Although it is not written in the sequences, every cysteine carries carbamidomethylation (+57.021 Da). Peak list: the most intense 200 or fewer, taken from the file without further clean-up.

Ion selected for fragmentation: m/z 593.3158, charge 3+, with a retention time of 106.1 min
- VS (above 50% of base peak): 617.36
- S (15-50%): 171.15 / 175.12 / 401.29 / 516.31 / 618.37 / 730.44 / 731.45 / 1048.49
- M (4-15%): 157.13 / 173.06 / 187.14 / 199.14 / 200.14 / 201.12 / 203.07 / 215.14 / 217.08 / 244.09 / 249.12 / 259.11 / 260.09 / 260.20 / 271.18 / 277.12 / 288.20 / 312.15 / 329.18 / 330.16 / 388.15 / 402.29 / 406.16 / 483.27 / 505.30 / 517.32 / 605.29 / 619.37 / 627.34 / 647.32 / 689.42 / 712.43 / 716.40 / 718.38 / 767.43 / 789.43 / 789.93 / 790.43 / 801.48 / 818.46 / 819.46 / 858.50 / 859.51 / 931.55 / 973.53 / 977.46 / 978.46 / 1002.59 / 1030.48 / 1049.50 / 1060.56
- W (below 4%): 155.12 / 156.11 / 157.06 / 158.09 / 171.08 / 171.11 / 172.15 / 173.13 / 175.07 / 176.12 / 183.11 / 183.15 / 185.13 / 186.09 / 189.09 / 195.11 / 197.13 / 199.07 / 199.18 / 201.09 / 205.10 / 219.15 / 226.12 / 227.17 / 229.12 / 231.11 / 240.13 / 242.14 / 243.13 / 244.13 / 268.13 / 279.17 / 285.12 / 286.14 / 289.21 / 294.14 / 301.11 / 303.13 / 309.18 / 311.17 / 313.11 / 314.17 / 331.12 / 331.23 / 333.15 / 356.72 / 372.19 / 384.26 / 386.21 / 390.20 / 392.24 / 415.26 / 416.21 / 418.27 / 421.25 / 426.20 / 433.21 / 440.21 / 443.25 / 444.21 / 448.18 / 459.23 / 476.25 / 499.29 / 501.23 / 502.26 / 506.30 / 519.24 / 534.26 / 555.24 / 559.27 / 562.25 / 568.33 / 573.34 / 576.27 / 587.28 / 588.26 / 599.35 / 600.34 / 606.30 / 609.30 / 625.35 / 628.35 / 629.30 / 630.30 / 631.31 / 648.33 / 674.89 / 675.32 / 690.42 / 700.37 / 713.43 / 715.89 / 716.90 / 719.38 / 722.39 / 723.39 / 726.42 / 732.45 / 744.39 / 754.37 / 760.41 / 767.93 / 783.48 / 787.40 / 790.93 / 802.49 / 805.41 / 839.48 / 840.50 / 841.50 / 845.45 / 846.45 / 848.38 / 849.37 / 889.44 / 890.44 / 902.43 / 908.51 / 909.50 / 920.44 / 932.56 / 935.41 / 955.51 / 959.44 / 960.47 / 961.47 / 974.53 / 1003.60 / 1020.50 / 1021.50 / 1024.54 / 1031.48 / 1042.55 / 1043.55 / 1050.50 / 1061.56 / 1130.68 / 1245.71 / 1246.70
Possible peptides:
- AKEFELSDGALTDIIR (prob. 0.99)
Modified residues: none
Molecular formula: C78H128N20O27
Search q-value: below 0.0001
Organism: Ruegeria pomeroyi
Residues the ladder does not order: A1-K2
Annotated peaks: int. AL-CO 157.13, y1-NH3 158.09, int. DG 173.06, int. LS-CO 173.13, int. SD-CO 175.07, y1 175.12, y1 iso1 176.12, b2-NH3 183.11, int. AL 185.13, int. LT-CO 187.14, int. TD-CO 189.09, int. LT-H2O 197.13, int. TD-H2O 199.07, int. II-CO 199.18, b2 200.14, int. LS 201.12, int. SD 203.07, int. LT 215.14, int. TD 217.08, int. II 227.17, int. DI 229.12, int. EL 243.13, int. DGA 244.09, int. EF-CO 249.12, int. EF-H2O 259.11, int. SDG 260.09, y2-NH3 271.18, int. EF 277.12, y2 288.20, y2 iso1 289.21, b5-H2O^2 294.14, y5^2 309.18, b3-H2O 311.17, b3-NH3 312.15, b3 329.18, int. ELS 330.16, int. SDGA 331.12, y6-H2O^2 356.72, y3-NH3 384.26, int. EFE-H2O 388.15, int. FEL 390.20, y7-H2O^2 392.24, y3 401.29, y3 iso1 402.29, int. EFE 406.16, int. LTDI 443.25, b4-NH3 459.23, b4 476.25, y4-NH3 499.29, y4 516.31, y4 iso1 517.32, int. EFEL 519.24, int. KEFE 534.26, b5-NH3 588.26, y5-H2O 599.35, y5-NH3 600.34, b5 605.29, b5 iso1 606.30, y5 617.36, y5 iso1 618.37, y5 iso2 619.37, b6-H2O 700.37, y6-H2O 712.43, y6-H2O iso1 713.43, b6 718.38, b6 iso1 719.38, y6 730.44, y6 iso1 731.45, y6 iso2 732.45, y7-H2O 783.48, b7-H2O 787.40, y7 801.48, y7 iso1 802.49, b7 805.41, y8-H2O 840.50, y8-H2O iso1 841.50, y8 858.50, y8 iso1 859.51, b8-H2O 902.43, b8 920.44, y9-H2O 955.51, y9 973.53, y9 iso1 974.53, b9 977.46, b9 iso1 978.46, a10 1020.50, a10 iso1 1021.50, b10-H2O 1030.48, b10-H2O iso1 1031.48, y10-H2O 1042.55, y10-H2O iso1 1043.55, b10 1048.49, b10 iso1 1049.50, b10 iso2 1050.50, y10 1060.56, y10 iso1 1061.56
Another precursor seems to contribute: VVFGQDKAIEALSSAIK/3 at m/z 592.67, with b2 199.14, y2 260.20, y3 331.23, y4 418.27, y5 505.30, y7 689.42, y8 818.46, b8 845.45, y11 1130.68, y12 1245.71

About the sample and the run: Species in the dataset: Alteromonas macleodii and Ruegeria pomeroyi DSS-3. Recorded for this sample: strain: DSS-3; material: cells; medium: glucose + acetate. The digestion used trypsin. Instrument: Orbitrap Fusion.